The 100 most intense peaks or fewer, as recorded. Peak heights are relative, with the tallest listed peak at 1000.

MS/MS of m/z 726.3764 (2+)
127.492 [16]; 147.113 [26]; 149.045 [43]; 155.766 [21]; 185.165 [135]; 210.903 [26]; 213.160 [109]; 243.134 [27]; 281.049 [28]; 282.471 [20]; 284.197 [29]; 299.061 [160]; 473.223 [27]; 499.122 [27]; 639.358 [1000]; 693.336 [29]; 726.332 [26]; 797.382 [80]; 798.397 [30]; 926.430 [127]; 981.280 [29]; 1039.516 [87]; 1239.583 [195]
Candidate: VLAELEMEYAGVK (very strong, 99%)
Mods: none
Precursor error: +0.3 ppm
Intensity explained: 26%
Cleavages seen: 6 of 12
Source protein: Eukaryotic translation initiation factor 5B (LOC113507680, A0A7E5X1N7)
Position in protein: 173-185
Organism: Trichoplusia ni
Measured neutral mass: 1450.738 Da
Interpreted peaks:
147.113: y(1)+
185.165: a(2)+
213.160: b(2)+
284.197: b(3)+
797.382: y(7)+
926.430: y(8)+
1039.516: y(9)+

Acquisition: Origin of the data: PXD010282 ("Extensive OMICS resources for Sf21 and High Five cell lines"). Species in the dataset: Spodoptera frugiperda and Trichoplusia ni. Digestion enzyme: trypsin. These are deconvoluted peaks, so an ion of higher charge, the precursor included, can appear at its 1+ m/z.